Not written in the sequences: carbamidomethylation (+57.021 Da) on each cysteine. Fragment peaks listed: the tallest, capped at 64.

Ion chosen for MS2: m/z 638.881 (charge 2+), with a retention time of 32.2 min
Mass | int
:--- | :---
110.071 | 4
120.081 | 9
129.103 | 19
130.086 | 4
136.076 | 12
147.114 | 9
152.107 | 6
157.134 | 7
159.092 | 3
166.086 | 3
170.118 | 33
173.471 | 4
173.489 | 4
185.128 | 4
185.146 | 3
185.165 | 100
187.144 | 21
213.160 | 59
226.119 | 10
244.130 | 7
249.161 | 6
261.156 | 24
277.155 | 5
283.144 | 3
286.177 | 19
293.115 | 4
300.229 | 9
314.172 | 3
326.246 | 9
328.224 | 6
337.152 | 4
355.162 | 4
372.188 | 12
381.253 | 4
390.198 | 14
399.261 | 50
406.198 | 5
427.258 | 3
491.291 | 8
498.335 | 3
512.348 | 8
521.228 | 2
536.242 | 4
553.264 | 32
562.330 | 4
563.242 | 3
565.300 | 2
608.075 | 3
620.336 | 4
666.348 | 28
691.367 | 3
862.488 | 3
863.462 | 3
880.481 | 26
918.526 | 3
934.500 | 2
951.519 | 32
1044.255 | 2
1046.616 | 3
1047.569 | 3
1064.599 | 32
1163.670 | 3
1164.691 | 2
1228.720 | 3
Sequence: LVLAK[hydroxyisobutyryl]LYENK (prob. 90%)
Modifications: hydroxyisobutyrylation on K5; Matched intensity: 77%; Cleavages seen: 9 of 9; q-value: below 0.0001
Assignments: 147.11 is y1 | 261.16 is y2 | 390.20 is y3 | 553.26 is y4 | 666.35 is y5 | 880.48 is y6 | 951.52 is y7 | 1064.60 is y8 | 1163.67 is y9 | 213.16 is b2 | 326.25 is b3 | 129.10 is y1-H2O | 130.09 is y1-NH3 | 244.13 is y2-NH3 | 372.19 is y3-H2O | 536.24 is y4-NH3 | 863.46 is y6-NH3 | 1047.57 is y8-NH3 | 185.17 is a2 | 157.13 is int LA-CO | 185.13 is int LA | 249.16 is int LY-CO | 277.16 is int LY | 286.18 is int AK[hydroxyisobutyryl] | 293.12 is int YE | 300.23 is int K[hydroxyisobutyryl]L-CO | 328.22 is int K[hydroxyisobutyryl]L | 399.26 is int LAK[hydroxyisobutyryl] | 406.20 is int LYE | 491.29 is int K[hydroxyisobutyryl]LY | 512.35 is int LAK[hydroxyisobutyryl]L | 136.08 is imm Y

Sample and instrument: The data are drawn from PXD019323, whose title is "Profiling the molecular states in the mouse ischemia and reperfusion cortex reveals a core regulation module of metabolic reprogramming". The specimen is from Mus musculus. Protease: trypsin. These are HCD spectra acquired on Q Exactive Plus.